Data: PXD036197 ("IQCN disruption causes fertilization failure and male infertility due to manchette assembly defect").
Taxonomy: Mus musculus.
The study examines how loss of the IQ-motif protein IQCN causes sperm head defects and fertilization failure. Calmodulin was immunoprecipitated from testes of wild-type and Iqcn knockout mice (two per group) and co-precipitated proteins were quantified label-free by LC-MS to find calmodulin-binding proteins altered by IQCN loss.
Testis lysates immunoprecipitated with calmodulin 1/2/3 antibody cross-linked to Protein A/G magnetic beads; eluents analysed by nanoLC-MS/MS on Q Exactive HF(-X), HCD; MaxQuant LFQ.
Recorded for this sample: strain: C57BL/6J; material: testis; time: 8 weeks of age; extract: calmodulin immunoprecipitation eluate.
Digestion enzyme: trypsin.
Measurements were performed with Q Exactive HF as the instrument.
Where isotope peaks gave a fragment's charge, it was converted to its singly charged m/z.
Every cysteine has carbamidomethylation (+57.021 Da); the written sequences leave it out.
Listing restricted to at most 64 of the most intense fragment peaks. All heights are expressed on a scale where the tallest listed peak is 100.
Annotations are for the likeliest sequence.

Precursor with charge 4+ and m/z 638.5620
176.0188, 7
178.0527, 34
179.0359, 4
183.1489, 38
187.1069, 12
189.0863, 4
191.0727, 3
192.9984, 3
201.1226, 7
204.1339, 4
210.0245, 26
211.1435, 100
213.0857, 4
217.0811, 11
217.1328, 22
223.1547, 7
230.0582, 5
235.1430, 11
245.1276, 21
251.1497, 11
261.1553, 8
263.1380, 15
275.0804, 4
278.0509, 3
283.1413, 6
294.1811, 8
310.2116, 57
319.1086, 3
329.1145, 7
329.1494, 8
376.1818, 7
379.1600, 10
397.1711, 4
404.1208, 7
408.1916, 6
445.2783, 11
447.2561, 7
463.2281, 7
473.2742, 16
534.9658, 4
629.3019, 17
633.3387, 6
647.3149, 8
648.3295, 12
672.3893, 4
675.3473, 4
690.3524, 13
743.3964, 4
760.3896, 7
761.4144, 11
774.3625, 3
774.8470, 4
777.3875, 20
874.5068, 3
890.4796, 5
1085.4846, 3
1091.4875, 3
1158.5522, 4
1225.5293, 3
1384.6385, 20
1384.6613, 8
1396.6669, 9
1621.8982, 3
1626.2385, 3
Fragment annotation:
- y2, 294.18
- y3++, 204.13
- y6, 672.39
- y10, 1158.55
- y12, 1384.64
- y13++, 774.36
- b2, 251.15
- b4, 463.23
- b6, 647.31
- b7, 760.39
- y4-NH3, 447.26
- b6-H2O, 629.30
- a2, 223.15
Proposed sequence: HLPDPSIPFYPEDNQEHAGIFK
Estimated probability: 0.90
Precursor error: +0.4 ppm; Intensity explained: 15%; Cleavages seen: 10 of 21; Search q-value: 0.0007; Organism: Mus musculus; Precursor neutral mass: 2550.219 Da; Termini: one end was not made by the enzyme